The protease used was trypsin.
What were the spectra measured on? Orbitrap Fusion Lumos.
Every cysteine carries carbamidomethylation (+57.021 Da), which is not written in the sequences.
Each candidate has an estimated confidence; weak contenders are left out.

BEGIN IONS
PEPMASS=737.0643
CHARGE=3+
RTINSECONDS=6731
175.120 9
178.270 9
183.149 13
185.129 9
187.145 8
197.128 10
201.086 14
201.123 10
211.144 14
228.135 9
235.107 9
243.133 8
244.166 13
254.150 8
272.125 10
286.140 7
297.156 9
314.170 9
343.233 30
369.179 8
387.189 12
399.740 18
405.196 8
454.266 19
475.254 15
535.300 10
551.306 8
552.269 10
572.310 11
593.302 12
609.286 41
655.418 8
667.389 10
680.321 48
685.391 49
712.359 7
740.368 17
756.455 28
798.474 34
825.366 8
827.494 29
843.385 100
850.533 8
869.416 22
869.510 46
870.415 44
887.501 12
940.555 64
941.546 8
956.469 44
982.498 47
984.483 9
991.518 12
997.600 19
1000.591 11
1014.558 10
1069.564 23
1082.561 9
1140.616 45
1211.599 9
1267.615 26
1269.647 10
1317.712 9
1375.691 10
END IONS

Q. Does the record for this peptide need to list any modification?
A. No, nothing to report.

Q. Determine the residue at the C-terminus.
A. K, lysine.

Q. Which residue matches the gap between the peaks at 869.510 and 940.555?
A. A gap of 71.045 fits alanine (A), residue mass 71.037.

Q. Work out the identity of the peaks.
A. 183.15: a2, 185.13: int IA, 201.09: int AE, 211.14: b2, 235.11: int YA, 272.13: int AAE, 314.17: int EAI, 387.19: y3-18, 405.20: y3, 475.25: b4, 552.27: y4, 572.31: b5, 609.29: y5, 680.32: y6, 685.39: b6, 798.47: b7, 825.37: y7-18, 843.39: y7, 869.51: b8, 940.56: b9, 956.47: y8, 991.52: y18-17^2+, 1069.56: y9, 1140.62: b11, 1269.65: y11

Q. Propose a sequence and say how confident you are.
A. PLYTPLIAAEAILYAGFEEK
How sure: secure

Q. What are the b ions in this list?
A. b2, b4, b5, b6, b7, b8, b9 and b11.

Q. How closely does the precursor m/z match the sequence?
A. m/z calculated: 737.0646. Resulting error: -0.3 ppm.